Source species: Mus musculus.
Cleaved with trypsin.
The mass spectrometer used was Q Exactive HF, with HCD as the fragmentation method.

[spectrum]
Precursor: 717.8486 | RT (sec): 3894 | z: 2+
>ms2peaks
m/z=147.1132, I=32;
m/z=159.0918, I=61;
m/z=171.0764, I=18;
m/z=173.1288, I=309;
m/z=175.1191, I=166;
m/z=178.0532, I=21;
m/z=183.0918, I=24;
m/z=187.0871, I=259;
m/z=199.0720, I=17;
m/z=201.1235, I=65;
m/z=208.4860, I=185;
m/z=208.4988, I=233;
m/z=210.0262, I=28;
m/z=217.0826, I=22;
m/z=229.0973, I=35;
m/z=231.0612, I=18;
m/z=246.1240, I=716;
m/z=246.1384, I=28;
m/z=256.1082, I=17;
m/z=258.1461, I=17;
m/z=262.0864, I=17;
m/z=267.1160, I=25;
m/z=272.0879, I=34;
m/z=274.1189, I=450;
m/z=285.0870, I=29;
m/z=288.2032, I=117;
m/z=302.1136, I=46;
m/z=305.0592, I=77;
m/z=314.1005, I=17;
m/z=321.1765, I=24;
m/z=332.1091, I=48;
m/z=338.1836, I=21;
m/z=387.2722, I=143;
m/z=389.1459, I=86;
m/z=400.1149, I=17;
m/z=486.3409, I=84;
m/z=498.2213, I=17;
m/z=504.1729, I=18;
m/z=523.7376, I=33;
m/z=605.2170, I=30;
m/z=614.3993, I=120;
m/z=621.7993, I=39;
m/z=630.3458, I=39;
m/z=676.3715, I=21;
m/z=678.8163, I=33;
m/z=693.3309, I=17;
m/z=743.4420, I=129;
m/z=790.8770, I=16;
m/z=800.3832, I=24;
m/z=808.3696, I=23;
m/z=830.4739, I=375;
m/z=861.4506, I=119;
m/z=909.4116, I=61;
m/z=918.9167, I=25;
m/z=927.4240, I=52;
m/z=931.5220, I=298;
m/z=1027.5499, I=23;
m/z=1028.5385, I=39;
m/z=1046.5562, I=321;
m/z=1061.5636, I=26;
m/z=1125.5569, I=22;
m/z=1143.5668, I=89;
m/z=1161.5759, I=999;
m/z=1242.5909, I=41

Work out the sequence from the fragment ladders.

The precursor at m/z 717.8486 with charge 2+ has a neutral mass of 1433.683 Da.

In the y series, reading runs from the C-terminus and begins at water plus a proton (19.018):
y1 175.1191: +156.1013 = R
y2 288.2032: +113.0841 = L/I
y3 387.2722: +99.0690 = V
y4 486.3409: +99.0687 = V
y5 614.3993: +128.0584 = Q
y6 743.4420: +129.0427 = E
y7 830.4739: +87.0319 = S
y8 931.5220: +101.0481 = T
y9 1046.5562: +115.0342 = D
y10 1161.5759: +115.0197 = D
From: last y ion; to: whole peptide (MH+); difference: 273.11 = a gap that fits C(+57.02) + L/I, or S + W (order open)

The b series goes from the N-terminus, and its starting value is a proton (1.007):
b2 274.1189: +273.1116 = a gap that fits C(+57.02) + L/I, or S + W (order open)
b3 389.1459: +115.0270 = D
b4 504.1729: +115.0270 = D
b5 605.2170: +101.0441 = T

Combined: (273.1116 Da)DDTSEQVVLR. These steps give only the mass of each gap. L = Leu or Ile.

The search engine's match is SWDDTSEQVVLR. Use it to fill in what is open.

273.1116: SW, 273.111 by calculation
Its calculated mass is 1433.679 Da, and the precursor gives 1433.683.

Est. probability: 99%
What each peak is:
| m/z | ion |
|---|---|
| 175.12 | y1+ |
| 288.20 | y2+ |
| 387.27 | y3+ |
| 486.34 | y4+ |
| 614.40 | y5+ |
| 743.44 | y6+ |
| 830.47 | y7+ |
| 931.52 | y8+ |
| 1046.56 | y9+ |
| 1161.58 | y10+ |
| 274.12 | b2+ |
| 389.15 | b3+ |
| 504.17 | b4+ |
| 605.22 | b5+ |
| 1028.54 | y9-H2O+ |
| 1143.57 | y10-H2O+ |
| 256.11 | b2-H2O+ |
| 246.12 | a2+ |
| 199.07 | internal DT-H2O |
| 217.08 | internal DT |
| 231.06 | internal DD |
| 302.11 | internal WD |
| 314.10 | internal DDT-H2O |
| 332.11 | internal DDT |
| 159.09 | immonium W |